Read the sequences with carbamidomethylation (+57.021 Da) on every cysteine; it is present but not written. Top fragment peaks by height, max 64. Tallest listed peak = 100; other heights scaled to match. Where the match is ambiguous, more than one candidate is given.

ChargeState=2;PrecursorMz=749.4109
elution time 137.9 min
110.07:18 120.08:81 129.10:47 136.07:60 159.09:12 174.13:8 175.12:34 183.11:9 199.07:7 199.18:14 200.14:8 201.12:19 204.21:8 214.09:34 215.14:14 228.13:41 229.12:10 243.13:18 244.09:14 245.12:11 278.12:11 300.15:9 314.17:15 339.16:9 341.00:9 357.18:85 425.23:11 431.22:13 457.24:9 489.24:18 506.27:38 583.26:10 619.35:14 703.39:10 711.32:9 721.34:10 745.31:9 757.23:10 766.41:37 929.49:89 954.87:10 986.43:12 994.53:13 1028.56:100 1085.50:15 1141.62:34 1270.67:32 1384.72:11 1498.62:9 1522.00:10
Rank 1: INEIVYFLPFSR
Match confidence: 99%
Alternative assignments: none in contention
Modified residues: none
Calculated monoisotopic mass: 1496.8028 Da
Error: +3.0 ppm
Explained intensity: 66%
Bond coverage: 9 of 11
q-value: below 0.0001
Order not fixed by the main ion series: P9-S11
Annotated peaks:
ion	m/z
immonium F	120.08
immonium Y	136.07
y1	175.12
a2	200.14
internal EI-CO	215.14
b2	228.13
internal EI	243.13
internal NE	244.09
y2-NH3	245.12
b3-H2O	339.16
b3	357.18
y4-NH3	489.24
y4	506.27
y5	619.35
y6	766.41
y7	929.49
y8	1028.56
y9	1141.62
y10	1270.67
y11	1384.72

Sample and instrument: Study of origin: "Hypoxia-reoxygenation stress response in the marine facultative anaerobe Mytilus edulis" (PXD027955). The origin of the sample is Mytilus edulis. Sample conditions: material: digestive gland mitochondria; extract: phosphoprotein enrichment; treatment: normoxic control. Cleaved with trypsin. Measurements were performed with Q Exactive as the instrument.